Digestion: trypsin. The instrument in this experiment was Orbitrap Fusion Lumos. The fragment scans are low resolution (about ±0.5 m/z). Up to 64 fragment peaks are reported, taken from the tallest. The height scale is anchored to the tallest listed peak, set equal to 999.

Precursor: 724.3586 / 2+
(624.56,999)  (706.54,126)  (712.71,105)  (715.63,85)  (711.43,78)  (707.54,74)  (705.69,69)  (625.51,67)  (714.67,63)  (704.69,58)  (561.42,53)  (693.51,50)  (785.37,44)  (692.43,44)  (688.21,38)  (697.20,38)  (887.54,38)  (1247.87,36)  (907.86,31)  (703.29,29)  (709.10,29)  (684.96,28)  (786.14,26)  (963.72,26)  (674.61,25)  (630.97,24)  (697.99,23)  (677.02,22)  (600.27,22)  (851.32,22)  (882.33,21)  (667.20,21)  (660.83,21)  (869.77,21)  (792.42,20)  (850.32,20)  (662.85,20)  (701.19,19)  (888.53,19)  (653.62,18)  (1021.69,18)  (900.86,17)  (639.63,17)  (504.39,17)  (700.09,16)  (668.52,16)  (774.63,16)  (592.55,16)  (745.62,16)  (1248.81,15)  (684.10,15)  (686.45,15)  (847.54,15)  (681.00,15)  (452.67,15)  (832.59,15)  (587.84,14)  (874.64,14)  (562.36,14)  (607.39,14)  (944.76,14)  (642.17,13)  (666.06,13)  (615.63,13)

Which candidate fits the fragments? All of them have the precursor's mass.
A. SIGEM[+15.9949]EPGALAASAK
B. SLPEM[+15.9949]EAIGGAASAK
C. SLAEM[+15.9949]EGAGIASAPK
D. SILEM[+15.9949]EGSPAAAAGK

B. Matching the b and y ions to the spectrum gives 8 for A, 13 for B, 6 for C and 3 for D.

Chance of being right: 0.99
Labelled peaks:
y7: 561.42
y7 M+1: 562.36
y13²⁺: 624.56
y8: 674.61
b6: 703.29
precursor-H2O²⁺: 715.63
b8: 887.54
b8 M+1: 888.53
y13: 1247.87
y13 M+1: 1248.81